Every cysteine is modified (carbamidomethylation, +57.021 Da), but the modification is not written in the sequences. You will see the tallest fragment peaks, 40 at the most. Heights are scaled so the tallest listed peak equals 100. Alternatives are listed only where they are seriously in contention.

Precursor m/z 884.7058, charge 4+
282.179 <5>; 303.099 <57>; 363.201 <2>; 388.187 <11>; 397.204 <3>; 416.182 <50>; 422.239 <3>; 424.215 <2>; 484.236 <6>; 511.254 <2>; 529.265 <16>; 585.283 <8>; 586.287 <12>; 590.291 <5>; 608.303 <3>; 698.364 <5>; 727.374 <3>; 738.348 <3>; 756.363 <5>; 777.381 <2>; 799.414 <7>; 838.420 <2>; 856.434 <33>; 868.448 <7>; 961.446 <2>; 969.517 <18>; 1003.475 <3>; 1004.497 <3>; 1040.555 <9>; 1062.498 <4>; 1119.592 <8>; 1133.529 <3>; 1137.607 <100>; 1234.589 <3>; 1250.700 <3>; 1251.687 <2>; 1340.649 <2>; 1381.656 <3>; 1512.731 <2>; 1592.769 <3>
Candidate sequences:
#1 (ac)-MELLGSTLTATYAHPPPASASFLPAIGTITSSYK: fairly high, 90%
Elemental formula: C161H251N37O50S | Calculated monoisotopic mass: 3534.7956 Da | Precursor mass error: -0.4 ppm | Intensity explained: 86% | Protein match: Tektin-3 (Tekt3, Q6X6Z7) | Residues: 1-34 | Taxon: Mus musculus | Order taken from the database: M1-E2, S6-F22, S32-K34
Annotated peaks:
282.179 <5> = internal LPA; 303.099 <57> = b2; 363.201 <2> = internal PPPA; 388.187 <11> = a3; 397.204 <3> = y3; 416.182 <50> = b3; 422.239 <3> = none; 424.215 <2> = internal PPASA; 484.236 <6> = y4; 511.254 <2> = b4-H2O; 529.265 <16> = b4; 585.283 <8> = y5; 586.287 <12> = b5; 590.291 <5> = none; 608.303 <3> = none; 698.364 <5> = y6; 727.374 <3> = none; 738.348 <3> = none; 756.363 <5> = none; 777.381 <2> = none; 799.414 <7> = y7; 838.420 <2> = y8-H2O; 856.434 <33> = y8; 868.448 <7> = none; 961.446 <2> = none; 969.517 <18> = y9; 1003.475 <3> = none; 1004.497 <3> = none; 1040.555 <9> = y10; 1062.498 <4> = none; 1119.592 <8> = y11-H2O; 1133.529 <3> = none; 1137.607 <100> = y11; 1234.589 <3> = none; 1250.700 <3> = y12; 1251.687 <2> = none; 1340.649 <2> = none; 1381.656 <3> = none; 1512.731 <2> = none; 1592.769 <3> = none

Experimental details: Sampled organism(s): Mus musculus. Recorded for this sample: strain: C57BL/6J; material: testis; time: 8 weeks of age; extract: calmodulin immunoprecipitation eluate. Digestion was done with trypsin. MS/MS acquired on Q Exactive HF. The software merged each recognised isotope cluster into one peak at charge 1.